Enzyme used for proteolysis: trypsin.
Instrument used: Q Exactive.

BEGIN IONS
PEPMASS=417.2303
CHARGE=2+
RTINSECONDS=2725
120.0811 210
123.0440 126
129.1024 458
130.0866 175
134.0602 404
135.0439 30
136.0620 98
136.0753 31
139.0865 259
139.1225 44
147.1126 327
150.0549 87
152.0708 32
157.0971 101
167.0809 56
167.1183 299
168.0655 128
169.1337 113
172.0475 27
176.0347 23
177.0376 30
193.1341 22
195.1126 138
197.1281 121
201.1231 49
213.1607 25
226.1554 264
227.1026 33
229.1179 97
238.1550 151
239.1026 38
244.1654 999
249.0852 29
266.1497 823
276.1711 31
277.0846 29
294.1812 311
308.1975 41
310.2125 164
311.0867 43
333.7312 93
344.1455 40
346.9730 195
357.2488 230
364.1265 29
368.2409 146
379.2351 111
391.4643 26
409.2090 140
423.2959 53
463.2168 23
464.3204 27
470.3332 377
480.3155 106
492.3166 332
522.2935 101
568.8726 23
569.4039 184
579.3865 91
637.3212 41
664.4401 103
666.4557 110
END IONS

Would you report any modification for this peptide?
Yes, modified as follows: phosphorylation on S1.

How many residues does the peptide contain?
Residues: 7.

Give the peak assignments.
- y1 +K, 147.1126
- y2 +P, 244.1654
- y3 +L, 357.2488
- y4 +L, 470.3332
- y5 +V, 569.4039
- y6 +P, 666.4557
- y6^2+, 333.7312
- b3 +S(+79.97)PV, 364.1265
- y1-H2O, 129.1024
- y1-NH3, 130.0866
- y2-H2O, 226.1554
- b2-H3PO4, 167.0809
- b3-H3PO4, 266.1497
- b4-H3PO4, 379.2351
- b5-H3PO4, 492.3166
- precursor-H3PO4^2+, 368.2409
- PV-CO internal, 169.1337
- PV internal, 197.1281
- VL internal, 213.1607
- PVL internal, 310.2125
- PVLL internal, 423.2959

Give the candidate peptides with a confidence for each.
1. S(+79.97)PVLLPK (prob. 0.99)

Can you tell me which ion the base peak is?
At m/z 244.1654: y2, corresponding to the last 2 residues (PK), charge 1+.

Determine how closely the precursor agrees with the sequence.
The calculated m/z comes out at 417.2303, for an error of +0.1 ppm.

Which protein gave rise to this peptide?
Protein bicaudal D homolog 2 (Bicd2, Q921C5), residues 578 to 584.